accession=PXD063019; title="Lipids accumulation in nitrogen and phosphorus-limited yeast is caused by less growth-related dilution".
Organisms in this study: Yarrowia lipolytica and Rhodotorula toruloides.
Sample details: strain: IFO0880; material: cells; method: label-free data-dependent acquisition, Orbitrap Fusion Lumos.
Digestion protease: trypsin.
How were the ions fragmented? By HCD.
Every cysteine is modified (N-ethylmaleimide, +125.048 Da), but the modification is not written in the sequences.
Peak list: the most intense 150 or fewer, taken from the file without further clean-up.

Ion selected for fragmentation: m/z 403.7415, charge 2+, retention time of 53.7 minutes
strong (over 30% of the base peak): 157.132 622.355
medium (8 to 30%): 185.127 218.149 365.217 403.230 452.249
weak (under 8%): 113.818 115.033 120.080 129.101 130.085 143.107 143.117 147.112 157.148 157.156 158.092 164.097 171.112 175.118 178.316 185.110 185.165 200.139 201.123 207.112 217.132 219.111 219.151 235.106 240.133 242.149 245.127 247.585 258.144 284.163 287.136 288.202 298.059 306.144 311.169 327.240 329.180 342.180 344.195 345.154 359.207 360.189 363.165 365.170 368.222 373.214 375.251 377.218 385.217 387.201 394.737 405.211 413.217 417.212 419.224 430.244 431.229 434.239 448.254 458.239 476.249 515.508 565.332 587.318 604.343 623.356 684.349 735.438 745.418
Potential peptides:
  ALGLSFAK, 99%
Calculated mass: 805.4698 Da
Precursor error: -1.7 ppm
Share of listed intensity explained: 81%
Bonds covered: 7 of 7
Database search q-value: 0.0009
Stretches of unproven order: none
Fragment annotation:
imm(F): 120.080
y1-H2O: 129.101
y1-NH3: 130.085
int(LG-CO): 143.117
y1: 147.112
a2: 157.132
int(LG): 171.112
b2: 185.127
y2-H2O: 200.139
y2-NH3: 201.123
int(SF-CO): 207.112
y2: 218.149
int(FA): 219.111
y2 13C: 219.151
int(SF): 235.106
int(GLS-H2O): 240.133
b3: 242.149
int(GLS): 258.144
int(SFA): 306.144
y3: 365.217
y7²⁺: 368.222
p-H2O²⁺: 394.737
int(GLSF): 405.211
int(LSFA): 419.224
y4-H2O: 434.239
y4: 452.249
y5: 565.332
y6-H2O: 604.343
y6: 622.355
y6 13C: 623.356
y7: 735.438